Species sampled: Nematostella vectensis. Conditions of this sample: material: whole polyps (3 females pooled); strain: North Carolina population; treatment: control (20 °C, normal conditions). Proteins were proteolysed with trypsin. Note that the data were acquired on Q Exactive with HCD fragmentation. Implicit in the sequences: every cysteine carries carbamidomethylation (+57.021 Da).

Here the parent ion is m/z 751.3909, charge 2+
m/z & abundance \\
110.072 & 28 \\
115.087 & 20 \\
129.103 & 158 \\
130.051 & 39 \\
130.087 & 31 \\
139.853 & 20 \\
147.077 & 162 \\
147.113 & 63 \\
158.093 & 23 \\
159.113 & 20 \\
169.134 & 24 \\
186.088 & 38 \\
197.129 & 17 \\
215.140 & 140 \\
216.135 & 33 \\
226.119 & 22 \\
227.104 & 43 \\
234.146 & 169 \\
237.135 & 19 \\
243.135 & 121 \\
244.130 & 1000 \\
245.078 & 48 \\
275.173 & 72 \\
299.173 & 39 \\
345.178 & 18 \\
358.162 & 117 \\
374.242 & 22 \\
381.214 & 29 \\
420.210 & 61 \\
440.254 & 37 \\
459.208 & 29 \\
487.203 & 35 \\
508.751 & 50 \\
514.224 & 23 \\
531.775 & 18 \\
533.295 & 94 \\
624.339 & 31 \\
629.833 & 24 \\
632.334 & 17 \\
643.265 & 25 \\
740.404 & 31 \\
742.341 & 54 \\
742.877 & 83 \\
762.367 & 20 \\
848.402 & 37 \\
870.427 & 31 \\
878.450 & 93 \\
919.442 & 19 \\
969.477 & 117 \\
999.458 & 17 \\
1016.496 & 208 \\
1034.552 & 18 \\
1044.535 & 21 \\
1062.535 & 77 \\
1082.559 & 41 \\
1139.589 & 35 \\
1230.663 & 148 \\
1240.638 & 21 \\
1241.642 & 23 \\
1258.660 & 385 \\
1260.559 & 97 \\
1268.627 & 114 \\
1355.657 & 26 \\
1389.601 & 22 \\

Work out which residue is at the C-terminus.
K (lysine).

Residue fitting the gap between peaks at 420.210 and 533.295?
Observed 113.085, residue mass 113.084, matched to leucine or isoleucine (L/I).

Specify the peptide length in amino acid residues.
The peptide is 14 residues long.

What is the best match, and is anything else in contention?
NAIIRGDNDLGESK
Probability: 0.99
Also possible: none

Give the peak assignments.
129.103 -> y1-H2O, 130.087 -> y1-NH3, 147.113 -> y1, 158.093 -> a2, 186.088 -> b2, 216.135 -> y2-H2O, 234.146 -> y2, 299.173 -> b3, 345.178 -> y3-H2O, 420.210 -> y4, 533.295 -> y5, 740.404 -> b7, 742.877 -> prec-NH3++, 762.367 -> y7, 969.477 -> b9, 1082.559 -> b10, 1139.589 -> b11, 1240.638 -> a12, 1241.642 -> a12 isotope, 1268.627 -> b12, 1355.657 -> b13